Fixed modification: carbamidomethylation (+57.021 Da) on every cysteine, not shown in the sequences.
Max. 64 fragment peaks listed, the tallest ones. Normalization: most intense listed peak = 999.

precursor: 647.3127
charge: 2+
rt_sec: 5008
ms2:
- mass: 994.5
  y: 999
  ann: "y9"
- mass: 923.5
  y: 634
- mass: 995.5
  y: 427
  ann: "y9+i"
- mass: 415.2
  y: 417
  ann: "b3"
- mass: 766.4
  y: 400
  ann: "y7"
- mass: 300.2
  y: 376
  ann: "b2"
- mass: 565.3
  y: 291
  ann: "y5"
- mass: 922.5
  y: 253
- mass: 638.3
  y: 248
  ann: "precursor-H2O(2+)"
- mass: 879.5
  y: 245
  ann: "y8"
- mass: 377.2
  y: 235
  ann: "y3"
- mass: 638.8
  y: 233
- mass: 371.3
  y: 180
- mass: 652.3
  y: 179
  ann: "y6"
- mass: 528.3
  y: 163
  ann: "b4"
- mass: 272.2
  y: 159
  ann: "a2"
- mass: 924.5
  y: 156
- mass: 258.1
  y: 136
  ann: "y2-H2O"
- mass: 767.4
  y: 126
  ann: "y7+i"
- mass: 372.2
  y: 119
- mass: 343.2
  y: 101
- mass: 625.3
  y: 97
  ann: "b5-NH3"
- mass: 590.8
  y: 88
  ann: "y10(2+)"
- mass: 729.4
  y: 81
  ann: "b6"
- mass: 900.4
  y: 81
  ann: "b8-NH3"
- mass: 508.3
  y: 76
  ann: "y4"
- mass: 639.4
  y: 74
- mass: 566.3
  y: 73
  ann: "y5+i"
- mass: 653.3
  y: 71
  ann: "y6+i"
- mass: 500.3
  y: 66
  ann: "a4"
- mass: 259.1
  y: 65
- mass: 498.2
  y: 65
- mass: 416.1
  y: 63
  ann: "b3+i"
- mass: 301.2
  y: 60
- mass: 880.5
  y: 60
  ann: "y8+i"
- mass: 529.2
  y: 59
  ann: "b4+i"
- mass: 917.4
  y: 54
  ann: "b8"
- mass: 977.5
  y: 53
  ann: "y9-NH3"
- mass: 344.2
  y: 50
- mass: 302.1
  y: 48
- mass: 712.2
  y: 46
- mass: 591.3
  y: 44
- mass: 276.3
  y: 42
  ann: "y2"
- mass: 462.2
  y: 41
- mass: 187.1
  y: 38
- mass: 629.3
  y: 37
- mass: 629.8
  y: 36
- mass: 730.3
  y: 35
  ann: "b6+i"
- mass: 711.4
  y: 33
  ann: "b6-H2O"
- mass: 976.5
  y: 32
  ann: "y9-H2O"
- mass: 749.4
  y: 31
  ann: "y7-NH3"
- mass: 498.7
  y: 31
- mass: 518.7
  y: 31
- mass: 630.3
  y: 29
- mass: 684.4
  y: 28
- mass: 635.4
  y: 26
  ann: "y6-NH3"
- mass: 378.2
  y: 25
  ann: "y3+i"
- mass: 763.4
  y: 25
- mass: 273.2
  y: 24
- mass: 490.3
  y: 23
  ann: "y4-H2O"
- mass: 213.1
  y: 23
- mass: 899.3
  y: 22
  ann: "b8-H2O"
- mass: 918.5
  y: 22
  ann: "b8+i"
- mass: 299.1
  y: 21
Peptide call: LWDLNSGMTTR, very strong, 99%
Modifications: none | Mass error: -5.8 ppm | Share of listed intensity explained: 69% | Bonds covered: 9 of 10 | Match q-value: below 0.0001

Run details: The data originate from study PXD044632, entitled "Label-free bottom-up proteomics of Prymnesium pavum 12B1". The material is from Prymnesium parvum. Sample conditions: strain: 12B1; material: lyophilized cell pellet; extract: tryptic peptides (urea/SDS lysate). The protease here was trypsin. The instrument in this experiment was Orbitrap Fusion; ions were fragmented by CID. MS2 resolution: low (0.5 m/z tolerance).